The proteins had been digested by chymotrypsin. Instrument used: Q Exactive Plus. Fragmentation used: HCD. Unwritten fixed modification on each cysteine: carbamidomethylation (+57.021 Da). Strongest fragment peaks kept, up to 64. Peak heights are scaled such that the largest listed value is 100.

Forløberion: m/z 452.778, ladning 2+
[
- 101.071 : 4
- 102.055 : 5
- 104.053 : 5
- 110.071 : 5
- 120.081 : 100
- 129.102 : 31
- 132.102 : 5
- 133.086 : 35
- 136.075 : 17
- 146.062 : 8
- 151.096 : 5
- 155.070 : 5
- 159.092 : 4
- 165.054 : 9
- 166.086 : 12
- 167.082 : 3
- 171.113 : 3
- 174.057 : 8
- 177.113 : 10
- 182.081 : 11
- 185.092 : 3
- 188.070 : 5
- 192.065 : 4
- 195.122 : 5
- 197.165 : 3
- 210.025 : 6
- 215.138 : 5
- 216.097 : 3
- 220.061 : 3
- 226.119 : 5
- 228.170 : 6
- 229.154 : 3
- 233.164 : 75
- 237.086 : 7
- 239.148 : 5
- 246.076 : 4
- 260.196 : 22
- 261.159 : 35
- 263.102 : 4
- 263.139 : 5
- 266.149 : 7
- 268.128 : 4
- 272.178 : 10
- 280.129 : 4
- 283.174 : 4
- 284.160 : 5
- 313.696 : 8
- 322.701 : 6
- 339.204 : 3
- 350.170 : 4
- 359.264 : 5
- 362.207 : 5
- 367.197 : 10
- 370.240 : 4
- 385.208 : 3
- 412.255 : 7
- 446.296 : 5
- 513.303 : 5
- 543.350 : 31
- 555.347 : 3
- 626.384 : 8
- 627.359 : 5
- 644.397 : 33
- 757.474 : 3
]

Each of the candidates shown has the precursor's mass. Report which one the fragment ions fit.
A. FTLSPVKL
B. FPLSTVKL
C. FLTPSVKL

FLTPSVKL, listed as C. Series b and y, matched ions: 7 for A, 4 for B and 11 for C.

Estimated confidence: confident, 99%
Peak identities:
immonium F	120.081
y1	132.102
int PS-H2O	167.082
int PS	185.092
y4-NH3²⁺	215.138
int VK	228.170
a2	233.164
y2	260.196
b2	261.159
int PSV-H2O	266.149
y5²⁺	272.178
int PSV	284.160
y6-H2O²⁺	313.696
y6²⁺	322.701
y3	359.264
b3	362.207
y7-H2O²⁺	370.240
int TPSV	385.208
int PSVK	412.255
y4	446.296
y5	543.350
y6-H2O	626.384
y6	644.397
y7	757.474